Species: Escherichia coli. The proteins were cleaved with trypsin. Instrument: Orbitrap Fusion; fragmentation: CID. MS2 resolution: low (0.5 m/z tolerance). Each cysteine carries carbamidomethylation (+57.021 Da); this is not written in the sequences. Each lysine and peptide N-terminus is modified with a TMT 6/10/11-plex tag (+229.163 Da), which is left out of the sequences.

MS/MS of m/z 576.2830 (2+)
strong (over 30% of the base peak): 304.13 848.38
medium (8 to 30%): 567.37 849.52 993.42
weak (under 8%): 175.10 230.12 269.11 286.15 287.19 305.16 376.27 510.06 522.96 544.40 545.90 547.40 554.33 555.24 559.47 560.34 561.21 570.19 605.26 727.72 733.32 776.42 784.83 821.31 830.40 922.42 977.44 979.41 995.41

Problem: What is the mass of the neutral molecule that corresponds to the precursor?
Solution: It comes to 1150.551 Da, via (m/z − 1.00728) × 2.

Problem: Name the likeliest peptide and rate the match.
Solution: TSEWDER
Confidence in the match: 98%
Competing matches: -

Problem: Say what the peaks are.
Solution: 175.10 [y1] | 286.15 [y2-H2O] | 287.19 [y2-NH3] | 304.13 [y2] | 547.40 [b3] | 567.37 [precursor-H2O^2] | 605.26 [y4] | 733.32 [b4] | 830.40 [b5-H2O] | 848.38 [b5] | 849.52 [b5 iso1] | 977.44 [b6]

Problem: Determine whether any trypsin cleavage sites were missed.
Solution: No missed cleavages.

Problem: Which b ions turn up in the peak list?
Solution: b3, b4, b5 and b6.

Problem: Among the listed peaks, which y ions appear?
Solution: y1, y2 and y4.